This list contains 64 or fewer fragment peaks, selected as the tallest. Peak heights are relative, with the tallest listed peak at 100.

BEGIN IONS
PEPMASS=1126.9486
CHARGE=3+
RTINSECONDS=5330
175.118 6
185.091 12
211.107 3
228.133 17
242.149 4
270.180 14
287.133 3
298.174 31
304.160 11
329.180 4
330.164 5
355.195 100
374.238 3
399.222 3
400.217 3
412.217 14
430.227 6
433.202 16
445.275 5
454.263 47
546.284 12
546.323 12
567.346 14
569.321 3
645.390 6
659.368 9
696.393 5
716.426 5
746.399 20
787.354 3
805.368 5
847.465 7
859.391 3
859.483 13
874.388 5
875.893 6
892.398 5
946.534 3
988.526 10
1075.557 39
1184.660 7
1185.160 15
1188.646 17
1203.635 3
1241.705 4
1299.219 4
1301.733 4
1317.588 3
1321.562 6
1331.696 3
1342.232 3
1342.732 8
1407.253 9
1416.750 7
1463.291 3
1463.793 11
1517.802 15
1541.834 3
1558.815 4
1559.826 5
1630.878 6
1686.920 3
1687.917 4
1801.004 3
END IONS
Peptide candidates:
1. (ac)-AALGVLESDLPSAVTLLKNLQEQVMAVTAQVK - 99%
Share of listed intensity explained: 53% | Backbone bonds with an ion: 18 of 31 | From protein: Neuroguidin (NGDN, Q8NEJ9) | Residues: 2-33 | Organism: Homo sapiens | Measured neutral mass: 3377.824 Da
Assignments:
m/z 185.091: b2
m/z 242.149: int. LQ
m/z 270.180: a3
m/z 298.174: b3
m/z 330.164: int. LES
m/z 355.195: b4
m/z 374.238: y3
m/z 399.222: int. GVLE
m/z 400.217: int. VTAQ
m/z 445.275: y4
m/z 454.263: b5
m/z 546.323: y5
m/z 567.346: b6
m/z 569.321: int. PSAVTL
m/z 645.390: y6
m/z 696.393: b7
m/z 716.426: y7
m/z 847.465: y8
m/z 946.534: y9
m/z 1184.660: y22++
m/z 1185.160: y22++ 13C
m/z 1203.635: y11
m/z 1331.696: y12
m/z 1342.232: y25++
m/z 1342.732: y25++ 13C
m/z 1463.291: y27++
m/z 1558.815: y14
m/z 1559.826: y14 13C
m/z 1686.920: y15
m/z 1687.917: y15 13C
Probably co-isolated: VQTTPDYSPQEAFTNAITDLISELSLLEER (3+), giving y1 175.118, b2 228.133, y2 304.160, b3 329.180, b4 430.227, y3 433.202, y4 546.284, y5 659.368, y6 746.399, b7 805.368, y7 859.483, b8 892.398, y8 988.526, y9 1075.557, y10 1188.646, y11 1301.733, b12 1317.588, y12 1416.750, y13 1517.802, y14 1630.878

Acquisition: The sample was obtained from Homo sapiens. Experimental condition: strain: HEK293T; material: cells, streptavidin pull-down of biotinylated proteins; treatment: biotin; dose: 500 µM biotin; time: 3 h biotin labelling; medium: DMEM with 10% fetal bovine serum. Digestion was done with trypsin. Acquired on LTQ Orbitrap Velos with HCD.